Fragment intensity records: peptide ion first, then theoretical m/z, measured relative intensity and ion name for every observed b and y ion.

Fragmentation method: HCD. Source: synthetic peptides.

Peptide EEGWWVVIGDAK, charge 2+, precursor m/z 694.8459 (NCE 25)
(147.113,2) y1
(218.150,8) y2
(259.092,13) b2
(316.114,10) b3
(333.177,4) y3
(390.198,30) y4
(444.253,3) y8++
(502.193,11) b4
(503.282,30) y5
(537.293,2) y9++
(565.803,1) y10++
(602.351,55) y6
(688.273,6) b5
(701.419,59) y7
(787.341,6) b6
(886.409,4) b7
(887.499,100) y8
(999.493,3) b8
(1056.515,1) b9
(1073.578,7) y9
(1130.599,26) y10
(1259.642,1) y11

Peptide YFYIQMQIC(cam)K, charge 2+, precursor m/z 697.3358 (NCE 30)
(147.113,21) y1
(307.143,31) y2
(311.139,100) b2
(420.228,21) y3
(474.202,29) b3
(548.286,22) y4
(679.327,53) y5
(807.385,71) y6
(920.469,66) y7
(1083.533,89) y8

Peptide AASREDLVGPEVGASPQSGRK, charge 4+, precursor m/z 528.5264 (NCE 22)
(143.081,2) b2
(147.113,1) y1
(315.646,1) b6++
(329.517,1) y10+++
(336.693,2) y6++
(372.188,9) b7++
(372.532,1) y11+++
(380.209,2) y7++
(404.883,83) y12+++
(415.728,4) y8++
(421.722,17) b8++
(423.890,100) y13+++
(444.238,43) y9++
(447.267,1) y4
(450.233,13) b9++
(456.913,15) y14+++
(493.773,22) y10++
(494.607,1) y15+++
(498.759,1) b10++
(515.257,1) b5
(558.294,11) y11++
(563.280,6) b11++
(606.820,52) y12++
(612.815,4) b12++
(627.997,1) y18+++
(630.284,4) b6
(635.331,91) y13++
(641.325,1) b13++
(657.008,13) y19+++
(672.379,1) y6
(680.687,3) y20+++
(684.865,12) y14++
(743.368,29) b7
(759.411,1) y7
(842.437,29) b8
(887.469,1) y9
(899.458,16) b9
(986.538,1) y10
(1125.553,1) b11

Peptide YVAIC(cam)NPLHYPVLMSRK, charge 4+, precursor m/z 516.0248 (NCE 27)
(147.113,8) y1
(261.147,4) y4++
(263.139,33) b2
(317.689,5) y5++
(334.176,10) b3
(367.223,3) y6++
(390.246,7) y3
(415.749,9) y7++
(447.588,4) y11+++
(497.281,6) y8++
(521.286,23) y4
(534.768,4) b9++
(538.946,17) y13+++
(565.811,14) y9++
(576.641,6) y14+++
(600.320,24) y15+++
(616.300,6) b10++
(633.343,3) y16+++
(634.370,31) y5
(670.879,33) y11++
(727.900,27) y12++
(807.916,100) y13++
(830.492,42) y7
(864.458,8) y14++
(899.976,4) y15++
(993.555,13) y8
(1130.614,6) y9

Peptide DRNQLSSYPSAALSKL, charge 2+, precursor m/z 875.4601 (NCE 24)
(260.197,52) y2
(347.229,63) y3
(460.313,24) y4
(482.728,4) b8++
(514.237,5) b4
(531.254,8) b9++
(531.350,25) y5
(574.770,5) b10++
(602.387,7) y6
(610.289,15) b11++
(627.321,17) b5
(645.807,53) b12++
(702.349,17) b13++
(714.353,17) b6
(745.865,30) b14++
(786.472,60) y8
(801.385,23) b7
(809.913,22) b15++
(817.947,81) y15++
(949.535,8) y9
(964.448,100) b8
(1036.567,8) y10
(1123.599,10) y11
(1148.533,14) b10
(1219.570,29) b11
(1290.607,58) b12
(1403.691,95) b13
(1490.723,61) b14

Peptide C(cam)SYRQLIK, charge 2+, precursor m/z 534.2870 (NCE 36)
(147.113,100) y1
(260.197,24) y2
(348.150,31) b5++
(404.692,5) b6++
(567.234,6) b4
(657.441,6) y5
(695.293,54) b5
(808.377,99) b6
(820.504,7) y6
(921.461,35) b7

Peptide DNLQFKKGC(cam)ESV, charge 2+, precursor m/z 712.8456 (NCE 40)
(118.086,7) y1
(205.118,11) y2
(230.077,100) b2
(334.161,1) y3
(343.161,16) b3
(471.220,2) b4
(494.192,1) y4
(618.288,1) b5
(679.308,17) y6
(807.403,9) y7
(954.471,9) y8
(1082.530,2) y9

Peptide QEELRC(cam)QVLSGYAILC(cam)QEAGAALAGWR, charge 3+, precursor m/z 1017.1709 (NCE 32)
(175.119,71) y1
(245.132,14) y4++
(258.108,30) b2
(361.198,10) y2
(418.220,47) y3
(489.257,42) y4
(522.251,21) b8++
(578.793,12) b9++
(602.341,22) y5
(645.306,13) y12++
(673.378,43) y6
(732.351,32) b12++
(744.415,31) y7
(767.870,34) b13++
(801.437,92) y8
(824.412,17) b14++
(872.474,99) y9
(944.425,20) b7
(1001.516,65) y10
(1043.494,36) b8
(1129.575,47) y11
(1156.578,34) b9
(1243.610,20) b10
(1275.639,17) y23++
(1289.606,100) y12
(1300.631,22) b11
(1402.690,61) y13
(1463.695,15) b12
(1515.774,14) y14
(1534.732,26) b13
(1647.816,16) b14
(1760.900,14) b15

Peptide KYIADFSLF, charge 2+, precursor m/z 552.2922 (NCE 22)
(166.086,100) y1
(279.170,18) y2
(292.166,1) b2
(366.202,3) y3
(369.695,1) b6++
(405.250,7) b3
(413.211,6) b7++
(469.753,2) b8++
(476.287,5) b4
(513.271,3) y4
(591.314,7) b5
(628.298,1) y5
(699.335,2) y6
(738.382,10) b6
(812.419,1) y7
(825.414,52) b7
(938.498,100) b8
(975.482,1) y8

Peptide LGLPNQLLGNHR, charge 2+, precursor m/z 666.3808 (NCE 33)
(171.113,9) b2
(175.119,12) y1
(284.197,15) b3
(312.178,7) y2
(381.250,1) b4
(419.238,2) y7++
(426.221,5) y3
(476.260,10) y8++
(483.242,40) y4
(495.293,2) b5
(524.786,100) y9++
(581.328,9) y10++
(596.326,40) y5
(609.839,3) y11++
(623.351,2) b6
(709.410,28) y6
(736.435,2) b7
(837.469,19) y7
(951.512,15) y8
(1048.565,45) y9
(1218.670,1) y11

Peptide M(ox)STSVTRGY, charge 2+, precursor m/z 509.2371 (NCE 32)
(182.081,12) y1
(235.075,40) b2
(239.103,6) y2
(336.122,3) b3
(395.204,16) y3
(496.251,100) y4

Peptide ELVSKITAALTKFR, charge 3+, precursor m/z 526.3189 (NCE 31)
(175.119,8) y1
(225.645,3) y3++
(243.134,53) b2
(276.169,21) y4++
(322.187,21) y2
(332.711,23) y5++
(342.202,6) b3
(368.229,24) y6++
(386.234,1) b7++
(403.748,17) y7++
(421.753,1) b8++
(429.234,2) b4
(450.282,34) y3
(454.272,19) y8++
(457.271,2) b9++
(510.814,37) y9++
(513.813,1) b10++
(551.330,96) y4
(557.329,2) b5
(564.337,1) b11++
(574.861,31) y10++
(618.377,100) y11++
(664.414,35) y5
(667.911,95) y12++
(670.413,3) b6
(701.919,1) b13++
(724.453,7) y13++
(735.451,26) y6
(771.461,2) b7
(806.488,19) y7
(842.498,3) b8
(907.536,28) y8
(913.535,9) b9
(1020.620,12) y9
(1026.619,1) b10
(1148.715,1) y10

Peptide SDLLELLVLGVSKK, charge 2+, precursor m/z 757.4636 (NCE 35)
(147.113,45) y1
(203.066,16) b2
(275.208,11) y2
(316.150,100) b3
(362.240,25) y3
(429.234,30) b4
(461.308,7) y4
(518.330,47) y5
(558.277,37) b5
(631.414,42) y6
(671.361,21) b6
(730.482,44) y7
(784.445,18) b7
(843.566,58) y8
(883.513,9) b8
(956.650,47) y9
(1085.693,63) y10
(1198.777,18) y11